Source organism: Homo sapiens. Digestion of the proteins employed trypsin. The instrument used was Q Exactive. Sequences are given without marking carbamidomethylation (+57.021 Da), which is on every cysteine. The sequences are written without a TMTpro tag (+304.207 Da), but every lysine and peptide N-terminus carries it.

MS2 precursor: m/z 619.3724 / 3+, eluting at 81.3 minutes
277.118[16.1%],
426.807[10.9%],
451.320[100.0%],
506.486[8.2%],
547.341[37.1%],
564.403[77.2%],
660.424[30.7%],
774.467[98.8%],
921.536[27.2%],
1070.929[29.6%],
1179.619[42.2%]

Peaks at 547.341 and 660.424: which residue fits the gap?
The difference is 113.083, which corresponds to leucine or isoleucine (L/I), residue mass 113.084.

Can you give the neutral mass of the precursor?
A neutral mass of 1855.095 Da follows from (m/z − 1.00728) × 3.

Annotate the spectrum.
y1 (451.320), y2 (564.403), b2 (547.341), b3 (660.424), b4 (774.467), b5 (921.536), b7 (1179.619), internal FE (277.118)

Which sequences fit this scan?
LEINFEELLK
Est. probability: 99%